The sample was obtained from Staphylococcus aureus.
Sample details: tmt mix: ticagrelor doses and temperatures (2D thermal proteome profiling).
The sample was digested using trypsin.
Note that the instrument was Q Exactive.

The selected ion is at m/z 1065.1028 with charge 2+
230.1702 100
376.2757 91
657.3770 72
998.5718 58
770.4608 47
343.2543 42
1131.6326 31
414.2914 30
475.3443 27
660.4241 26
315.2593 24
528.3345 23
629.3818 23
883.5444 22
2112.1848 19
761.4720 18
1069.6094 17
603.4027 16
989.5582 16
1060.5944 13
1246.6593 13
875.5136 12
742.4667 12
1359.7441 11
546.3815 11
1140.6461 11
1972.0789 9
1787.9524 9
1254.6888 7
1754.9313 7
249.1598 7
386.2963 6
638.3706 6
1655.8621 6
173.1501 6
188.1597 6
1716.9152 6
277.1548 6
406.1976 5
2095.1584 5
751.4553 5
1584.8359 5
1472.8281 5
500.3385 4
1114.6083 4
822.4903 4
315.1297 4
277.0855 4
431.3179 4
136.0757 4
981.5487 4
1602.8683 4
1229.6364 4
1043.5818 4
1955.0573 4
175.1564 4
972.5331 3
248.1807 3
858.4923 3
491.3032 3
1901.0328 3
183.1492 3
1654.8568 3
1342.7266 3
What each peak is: 376.2757 y1; 475.3443 y2; 546.3815 y3; 603.4027 y4; 660.4241 y5; 761.4720 y6; 875.5136 y7; 989.5582 y8; 1060.5944 y9; 1131.6326 y10; 1246.6593 y11; 1359.7441 y12; 1472.8281 y13; 343.2543 b1; 414.2914 b2; 528.3345 b3; 657.3770 b4; 770.4608 b5; 883.5444 b6; 998.5718 b7; 1069.6094 b8; 1140.6461 b9; 1254.6888 b10; 1654.8568 b15; 858.4923 y7-NH3; 972.5331 y8-NH3; 1114.6083 y10-NH3; 1229.6364 y11-NH3; 1342.7266 y12-NH3; 1584.8359 y14-NH3; 981.5487 b7-NH3; 315.2593 a1; 386.2963 a2; 500.3385 a3; 629.3818 a4; 742.4667 a5; 315.1297 internal ANE; 230.1702 intact tag
Potential peptides:
1. (tmt)-LANEILDAANNTGGAVK(tmt) | 99%
Calculated monoisotopic mass: 2128.1894 Da; Precursor mass error: +0.8 ppm; From protein: Small ribosomal subunit protein uS7 (rpsG, P66615); Residues: 120-136; Taxon: Staphylococcus aureus; Stretches of unproven order: none